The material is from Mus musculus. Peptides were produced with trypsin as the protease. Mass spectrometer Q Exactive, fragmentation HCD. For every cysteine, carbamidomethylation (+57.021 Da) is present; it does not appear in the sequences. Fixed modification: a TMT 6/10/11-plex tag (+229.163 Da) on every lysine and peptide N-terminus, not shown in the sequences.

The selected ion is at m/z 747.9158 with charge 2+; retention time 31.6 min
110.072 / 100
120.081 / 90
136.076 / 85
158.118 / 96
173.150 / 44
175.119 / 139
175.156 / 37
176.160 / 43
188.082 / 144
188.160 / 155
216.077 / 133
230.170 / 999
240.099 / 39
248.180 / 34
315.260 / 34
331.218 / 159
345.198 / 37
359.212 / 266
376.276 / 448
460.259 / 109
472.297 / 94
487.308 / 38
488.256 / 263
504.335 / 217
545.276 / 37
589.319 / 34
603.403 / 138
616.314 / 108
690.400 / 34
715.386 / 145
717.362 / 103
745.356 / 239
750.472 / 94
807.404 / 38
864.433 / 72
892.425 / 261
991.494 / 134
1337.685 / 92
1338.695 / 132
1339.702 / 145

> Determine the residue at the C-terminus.
Lysine, i.e. K.

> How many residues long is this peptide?
8 residues long.

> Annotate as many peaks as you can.
376.276 y1 +K
504.335 y2 +Q
603.403 y3 +V
750.472 y4 +F
359.212 b1 +E
488.256 b2 +E
616.314 b3 +Q
745.356 b4 +E
892.425 b5 +F
991.494 b6 +V
487.308 y2-17
331.218 a1
460.259 a2
717.362 a4
864.433 a5
120.081 F immonium
230.170 intact tag

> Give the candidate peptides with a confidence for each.
EEQEFVQK
Confidence in the match: high, 99%

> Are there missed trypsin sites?
None were missed.